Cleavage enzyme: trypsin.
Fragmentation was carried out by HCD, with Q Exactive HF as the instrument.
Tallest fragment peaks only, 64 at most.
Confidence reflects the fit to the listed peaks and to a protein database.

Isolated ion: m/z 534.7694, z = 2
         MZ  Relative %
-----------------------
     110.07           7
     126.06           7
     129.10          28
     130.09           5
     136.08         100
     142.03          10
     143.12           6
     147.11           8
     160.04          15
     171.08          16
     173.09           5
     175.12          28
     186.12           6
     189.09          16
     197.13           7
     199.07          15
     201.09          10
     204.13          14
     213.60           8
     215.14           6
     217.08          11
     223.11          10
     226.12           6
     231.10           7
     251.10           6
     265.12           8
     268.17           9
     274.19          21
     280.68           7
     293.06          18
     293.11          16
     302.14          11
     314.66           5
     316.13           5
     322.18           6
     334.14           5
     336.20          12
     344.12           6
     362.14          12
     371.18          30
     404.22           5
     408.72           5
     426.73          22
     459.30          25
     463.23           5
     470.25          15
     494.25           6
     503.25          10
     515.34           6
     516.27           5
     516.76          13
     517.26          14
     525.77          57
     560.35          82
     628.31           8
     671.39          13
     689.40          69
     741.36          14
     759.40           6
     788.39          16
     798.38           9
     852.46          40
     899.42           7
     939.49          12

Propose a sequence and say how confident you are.
ESYETK[Carbamidomethyl]VR
Confidence: very likely
Could also be: none

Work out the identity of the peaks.
ion	m/z
y1+	175.12
y2+	274.19
y3+	459.30
y4+	560.35
y4++	280.68
y5+	689.40
y6+	852.46
y6++	426.73
y7+	939.49
y7++	470.25
b2+	217.08
y5-H2O+	671.39
y5-H2O++	336.20
b2-H2O+	199.07
b3-H2O+	362.14
a2+	189.09
prec-H2O++	525.77
internal-SY-CO	223.11
internal-ET	231.10
internal-SY	251.10
internal-YE-CO	265.12
internal-YE	293.11
Y immonium	136.08

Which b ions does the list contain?
b2.

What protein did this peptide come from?
Chitinase, acidic.3 isoform X1 (chia.3, A0AC58GPZ0), residues 338 to 345 (not unique: other genes encoding it, 1).

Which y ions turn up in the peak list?
y1, y2, y3, y4, y5, y6 and y7.